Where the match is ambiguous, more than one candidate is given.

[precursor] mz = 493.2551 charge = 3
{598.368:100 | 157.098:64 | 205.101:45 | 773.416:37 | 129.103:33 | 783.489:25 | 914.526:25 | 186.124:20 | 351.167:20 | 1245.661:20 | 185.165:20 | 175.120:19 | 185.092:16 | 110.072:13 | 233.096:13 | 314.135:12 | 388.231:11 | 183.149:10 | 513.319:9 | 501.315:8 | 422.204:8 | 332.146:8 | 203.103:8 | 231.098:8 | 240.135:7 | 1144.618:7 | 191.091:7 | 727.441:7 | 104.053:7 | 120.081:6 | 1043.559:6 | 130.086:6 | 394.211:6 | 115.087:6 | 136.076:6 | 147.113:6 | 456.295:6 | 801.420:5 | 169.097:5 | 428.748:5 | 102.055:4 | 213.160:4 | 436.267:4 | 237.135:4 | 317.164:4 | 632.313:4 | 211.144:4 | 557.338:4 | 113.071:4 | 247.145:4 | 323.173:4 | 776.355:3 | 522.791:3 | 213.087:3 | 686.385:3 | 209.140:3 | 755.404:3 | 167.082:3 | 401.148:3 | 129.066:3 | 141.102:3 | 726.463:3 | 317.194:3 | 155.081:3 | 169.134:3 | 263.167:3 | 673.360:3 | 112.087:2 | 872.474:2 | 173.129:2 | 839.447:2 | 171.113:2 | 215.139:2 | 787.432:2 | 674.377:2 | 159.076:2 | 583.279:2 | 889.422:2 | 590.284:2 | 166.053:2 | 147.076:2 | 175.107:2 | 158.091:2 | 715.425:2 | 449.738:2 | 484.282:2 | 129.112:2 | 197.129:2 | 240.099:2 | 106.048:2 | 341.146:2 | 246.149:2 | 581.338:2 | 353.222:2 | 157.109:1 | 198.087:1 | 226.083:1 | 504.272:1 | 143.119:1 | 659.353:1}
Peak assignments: y1 (175.120); y3 (317.194); y4 (388.231); y5 (501.315); y6 (598.368); y7 (726.463); y8 (783.489); y9 (914.526); y10 (1043.559); y11 (1144.618); y12 (1245.661); b2 (233.096); y1-18 (157.109); y1-17 (158.091); y6-17 (581.338); a2 (205.101); internal TTE-18 (314.135); internal MGK (317.164); internal TTE (332.146); internal PLAA (353.222); E immonium (102.055); M immonium (104.053); R-17 immonium (112.087); R immonium (129.112)
First choice: TMTTEMGKPLAAAR, firm
Modifications: none
Elemental formula: C61H108N18O20S2
Error: +0.4 ppm
Matched intensity: 41%
Backbone bonds with an ion: 11 of 13
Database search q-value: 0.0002
From protein: Succinate-semialdehyde dehydrogenase (NADP(+)) 1 (gabD1, A0ABY3YVQ3)
Location: 68-81
Protein's organism: Streptomyces rimosus
Measured neutral mass: 1476.743 Da

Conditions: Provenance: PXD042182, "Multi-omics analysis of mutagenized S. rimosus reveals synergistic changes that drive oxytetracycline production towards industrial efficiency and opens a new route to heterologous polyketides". The sample was obtained from Streptomyces rimosus subsp. rimosus. For digestion, trypsin was used. Recorded on Q Exactive HF. Processing: isotope clusters collapsed and converted to charge 1; other peaks left as measured.